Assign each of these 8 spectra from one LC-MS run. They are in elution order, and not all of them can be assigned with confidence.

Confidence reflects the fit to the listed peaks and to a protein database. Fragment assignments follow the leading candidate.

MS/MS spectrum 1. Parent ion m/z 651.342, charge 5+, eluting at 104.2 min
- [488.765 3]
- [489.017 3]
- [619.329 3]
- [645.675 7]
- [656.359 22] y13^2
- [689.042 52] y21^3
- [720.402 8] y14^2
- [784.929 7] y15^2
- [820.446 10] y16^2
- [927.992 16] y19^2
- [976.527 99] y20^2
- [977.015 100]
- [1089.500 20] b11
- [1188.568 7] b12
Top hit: SEEESKTAGGIVLPGSAAEKPNRGEVVAVGTGR
P(correct): 90%
PTMs: none | Bonds covered: 8 of 32 | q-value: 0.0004

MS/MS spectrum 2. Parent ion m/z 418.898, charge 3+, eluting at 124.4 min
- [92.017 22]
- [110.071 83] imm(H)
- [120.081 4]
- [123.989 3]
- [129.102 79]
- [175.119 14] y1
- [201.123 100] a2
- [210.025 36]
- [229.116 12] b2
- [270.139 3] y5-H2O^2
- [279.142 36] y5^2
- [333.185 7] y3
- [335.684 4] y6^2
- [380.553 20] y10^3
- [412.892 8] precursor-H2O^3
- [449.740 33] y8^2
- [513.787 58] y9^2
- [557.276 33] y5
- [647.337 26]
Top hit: DLKDLLHSASR
P(correct): 99%
PTMs: none | Bonds covered: 7 of 10 | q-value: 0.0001

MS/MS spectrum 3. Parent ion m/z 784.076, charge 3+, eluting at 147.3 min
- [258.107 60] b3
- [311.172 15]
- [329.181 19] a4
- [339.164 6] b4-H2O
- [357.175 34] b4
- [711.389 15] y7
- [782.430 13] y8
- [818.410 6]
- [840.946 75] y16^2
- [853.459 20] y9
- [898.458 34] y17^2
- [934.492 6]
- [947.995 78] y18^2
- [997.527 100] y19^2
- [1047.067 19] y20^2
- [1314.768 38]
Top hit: EGAVVVDIRDPQAFAAGHITGAR
P(correct): 90%
PTMs: none | Bonds covered: 8 of 22 | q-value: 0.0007

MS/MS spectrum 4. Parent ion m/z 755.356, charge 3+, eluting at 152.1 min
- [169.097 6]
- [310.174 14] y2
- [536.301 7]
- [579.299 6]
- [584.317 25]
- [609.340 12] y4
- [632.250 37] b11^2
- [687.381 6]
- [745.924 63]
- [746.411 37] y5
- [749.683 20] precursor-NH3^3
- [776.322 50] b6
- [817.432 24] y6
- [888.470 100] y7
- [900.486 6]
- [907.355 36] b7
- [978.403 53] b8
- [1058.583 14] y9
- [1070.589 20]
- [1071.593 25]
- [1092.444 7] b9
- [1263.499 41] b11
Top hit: TREMEEMANNGIAAHWLYK
P(correct): 99%
PTMs: none | Bonds covered: 11 of 18 | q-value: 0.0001

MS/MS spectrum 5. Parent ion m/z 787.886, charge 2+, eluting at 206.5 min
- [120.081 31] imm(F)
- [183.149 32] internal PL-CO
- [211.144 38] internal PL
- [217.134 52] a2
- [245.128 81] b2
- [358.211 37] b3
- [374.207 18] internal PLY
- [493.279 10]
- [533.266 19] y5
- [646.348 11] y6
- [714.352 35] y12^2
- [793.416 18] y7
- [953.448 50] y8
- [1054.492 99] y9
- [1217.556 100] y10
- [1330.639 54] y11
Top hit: FPLYTC[Carbamidomethyl]FLSEAAR
P(correct): 99%
PTMs: carbamidomethylation on C6 | Bonds covered: 8 of 12 | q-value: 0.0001

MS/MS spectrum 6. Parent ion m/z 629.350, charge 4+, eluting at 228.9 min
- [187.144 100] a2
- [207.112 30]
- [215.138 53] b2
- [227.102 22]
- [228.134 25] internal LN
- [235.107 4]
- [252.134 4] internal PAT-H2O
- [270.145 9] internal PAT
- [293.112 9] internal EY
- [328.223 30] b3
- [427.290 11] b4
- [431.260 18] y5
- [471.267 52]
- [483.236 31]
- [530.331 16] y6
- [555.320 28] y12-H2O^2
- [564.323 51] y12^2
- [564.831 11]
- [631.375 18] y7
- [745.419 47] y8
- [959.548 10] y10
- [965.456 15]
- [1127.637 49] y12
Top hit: TILVVAEYEAGAVAPATLNTVAAAAK
P(correct): 90%
PTMs: none | Bonds covered: 9 of 25 | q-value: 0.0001

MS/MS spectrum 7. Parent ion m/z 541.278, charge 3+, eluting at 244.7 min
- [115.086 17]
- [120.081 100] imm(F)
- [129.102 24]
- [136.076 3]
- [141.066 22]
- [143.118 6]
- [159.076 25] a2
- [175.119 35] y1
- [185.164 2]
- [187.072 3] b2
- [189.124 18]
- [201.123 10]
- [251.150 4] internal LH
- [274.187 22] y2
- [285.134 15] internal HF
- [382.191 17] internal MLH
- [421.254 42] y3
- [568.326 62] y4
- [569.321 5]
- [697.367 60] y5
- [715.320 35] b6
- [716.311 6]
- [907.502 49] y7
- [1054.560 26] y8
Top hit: ADMLHFPLEFFVR
P(correct): 99%
PTMs: none | Bonds covered: 8 of 12 | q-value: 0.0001

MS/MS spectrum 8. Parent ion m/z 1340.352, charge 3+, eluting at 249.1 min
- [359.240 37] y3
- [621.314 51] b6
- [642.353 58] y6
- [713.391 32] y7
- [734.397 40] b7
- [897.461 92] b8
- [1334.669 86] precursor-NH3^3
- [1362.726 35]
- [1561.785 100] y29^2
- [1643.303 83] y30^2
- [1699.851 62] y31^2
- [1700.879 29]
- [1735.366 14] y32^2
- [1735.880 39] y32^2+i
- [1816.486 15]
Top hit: NIGQHALYPLFIASLAETKLDDVAEEC[Carbamidomethyl]VHAAPADLAR
P(correct): 60%

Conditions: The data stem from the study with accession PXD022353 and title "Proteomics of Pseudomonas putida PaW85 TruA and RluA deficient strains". The specimen is from Pseudomonas putida KT2440. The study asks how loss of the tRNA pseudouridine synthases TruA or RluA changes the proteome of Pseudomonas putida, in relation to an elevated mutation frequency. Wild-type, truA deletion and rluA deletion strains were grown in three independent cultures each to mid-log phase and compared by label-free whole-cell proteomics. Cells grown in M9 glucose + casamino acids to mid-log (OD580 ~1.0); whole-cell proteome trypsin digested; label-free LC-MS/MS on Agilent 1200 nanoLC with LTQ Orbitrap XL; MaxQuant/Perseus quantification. Experimental condition: strain: PaW85 (KT2440 isogenic); material: whole cells; genotype: wild type; medium: M9 glucose + casamino acids; time: mid-log phase. Proteolytic enzyme: trypsin. Measurements were performed with LTQ Orbitrap XL as the instrument.